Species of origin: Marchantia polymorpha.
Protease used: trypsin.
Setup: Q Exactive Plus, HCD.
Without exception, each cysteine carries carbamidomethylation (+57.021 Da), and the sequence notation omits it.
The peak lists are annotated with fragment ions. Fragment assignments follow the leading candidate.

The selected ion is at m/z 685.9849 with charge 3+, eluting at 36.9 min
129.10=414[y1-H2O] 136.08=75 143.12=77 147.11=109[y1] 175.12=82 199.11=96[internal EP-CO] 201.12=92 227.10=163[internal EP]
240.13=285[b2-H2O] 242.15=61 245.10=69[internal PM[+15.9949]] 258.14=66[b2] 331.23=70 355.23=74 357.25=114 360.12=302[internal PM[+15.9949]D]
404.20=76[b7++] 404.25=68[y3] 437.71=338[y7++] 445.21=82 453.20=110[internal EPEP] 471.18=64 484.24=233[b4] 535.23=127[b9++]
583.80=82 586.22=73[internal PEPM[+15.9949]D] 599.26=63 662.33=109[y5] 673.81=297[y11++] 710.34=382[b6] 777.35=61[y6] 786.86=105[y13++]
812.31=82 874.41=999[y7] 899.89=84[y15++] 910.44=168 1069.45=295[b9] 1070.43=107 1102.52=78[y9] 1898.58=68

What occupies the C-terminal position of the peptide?
Lysine, written K.

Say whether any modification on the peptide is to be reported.
Yes, the peptide is modified: oxidation on M8.

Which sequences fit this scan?
KEPEPEPM[+15.9949]DIPDEEKEK
Probability: 99%

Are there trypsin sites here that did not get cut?
The enzyme failed to cut after K1 and K15, giving a count of 2.

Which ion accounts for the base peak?
m/z 874.41 represents y7, namely the last 7 residues (PDEEKEK), charge 1+.

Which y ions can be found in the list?
y1, y3, y5, y6, y7, y9, y11, y13 and y15.

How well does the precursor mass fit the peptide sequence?
Using the theoretical m/z of 685.9857, one obtains an error of -1.2 ppm.